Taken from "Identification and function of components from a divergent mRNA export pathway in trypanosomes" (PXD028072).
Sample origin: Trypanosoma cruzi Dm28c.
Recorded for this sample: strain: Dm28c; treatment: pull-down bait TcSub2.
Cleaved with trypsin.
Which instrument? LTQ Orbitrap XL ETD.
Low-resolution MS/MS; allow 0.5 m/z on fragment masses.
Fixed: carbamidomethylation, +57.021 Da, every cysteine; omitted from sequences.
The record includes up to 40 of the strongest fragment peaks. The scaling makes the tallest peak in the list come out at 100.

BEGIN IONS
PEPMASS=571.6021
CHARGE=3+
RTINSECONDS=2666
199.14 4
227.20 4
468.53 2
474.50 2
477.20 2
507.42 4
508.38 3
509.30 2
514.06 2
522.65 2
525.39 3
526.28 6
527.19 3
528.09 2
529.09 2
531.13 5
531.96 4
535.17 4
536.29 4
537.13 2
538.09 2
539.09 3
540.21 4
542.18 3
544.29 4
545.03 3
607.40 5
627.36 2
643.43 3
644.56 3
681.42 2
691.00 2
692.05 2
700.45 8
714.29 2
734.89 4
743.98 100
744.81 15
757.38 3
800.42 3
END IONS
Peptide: LISWYDNETGYSHK
Reliability: 99%
Runners-up: nothing close
Chemical formula: C78H109N19O25 | Monoisotopic mass: 1711.7842 Da | Mass error: +0.2 ppm | Matched intensity: 52% | Cleavages seen: 4 of 13 | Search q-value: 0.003 | Order not fixed by the main ion series: Y5-K14
Identified fragments: a2 199.14, b2 227.20, y10^2 607.40, y11^2 700.45, y12^2 743.98, y13^2 800.42